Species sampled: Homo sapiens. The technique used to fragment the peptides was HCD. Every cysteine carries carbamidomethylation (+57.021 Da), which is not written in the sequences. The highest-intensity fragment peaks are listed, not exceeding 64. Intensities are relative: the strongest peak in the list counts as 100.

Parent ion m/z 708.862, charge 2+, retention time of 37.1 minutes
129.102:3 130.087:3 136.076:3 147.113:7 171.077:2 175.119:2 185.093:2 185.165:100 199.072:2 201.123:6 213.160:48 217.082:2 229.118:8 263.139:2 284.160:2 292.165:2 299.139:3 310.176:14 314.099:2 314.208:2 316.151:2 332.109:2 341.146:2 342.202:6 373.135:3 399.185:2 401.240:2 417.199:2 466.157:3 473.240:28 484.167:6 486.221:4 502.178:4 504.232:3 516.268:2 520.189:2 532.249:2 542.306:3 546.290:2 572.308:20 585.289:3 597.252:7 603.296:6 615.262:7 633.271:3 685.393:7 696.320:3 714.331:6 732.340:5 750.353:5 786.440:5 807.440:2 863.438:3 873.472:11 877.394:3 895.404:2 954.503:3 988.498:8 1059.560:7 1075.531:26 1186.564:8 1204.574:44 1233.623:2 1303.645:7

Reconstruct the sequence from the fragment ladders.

Precursor m/z 708.862, charge 2+, neutral mass 1415.709 Da.

y series, read from the C-terminus, starting from water plus a proton (19.018):
y1 147.113: +128.095 = K
y2 310.176: +163.063 = Y
y3 473.240: +163.064 = Y
y4 572.308: +99.068 = V
y5 685.393: +113.085 = L/I
y6 786.440: +101.047 = T
y7 873.472: +87.032 = S
y8 988.498: +115.026 = D
y9 1075.531: +87.033 = S
y10 1204.574: +129.043 = E
y11 1303.645: +99.071 = V
Delta mass, final y ion to intact peptide (MH+): 113.07 = L/I

Here is the b series, read from the N-terminus and starting from a proton (1.007):
b2 213.160: +212.153 = a gap consistent with L/I + V
b3 342.202: +129.042 = E
b 732.340: +390.138 = an unresolved gap

The match is the peptide IVESDSTIVYYK. Its calculated mass is 1415.718 Da. Note that the steps do not separate L from I.

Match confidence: 0.90
Marked peaks: 129.102 is y1-H2O; 130.087 is y1-NH3; 136.076 is immonium Y; 147.113 is y1; 185.165 is a2; 199.072 is ES-H2O internal; 201.123 is VE-CO internal; 213.160 is b2; 217.082 is ES internal; 229.118 is VE internal; 263.139 is VY internal; 292.165 is y2-H2O; 310.176 is y2; 314.099 is ESD-H2O internal; 314.208 is a3; 316.151 is VES internal; 332.109 is ESD internal; 342.202 is b3; 401.240 is STIV internal; 417.199 is DSTI internal; 473.240 is y3; 572.308 is y4; 685.393 is y5; 714.331 is b7-H2O; 732.340 is b7; 786.440 is y6; 873.472 is y7; 988.498 is y8; 1075.531 is y9; 1186.564 is y10-H2O; 1204.574 is y10; 1303.645 is y11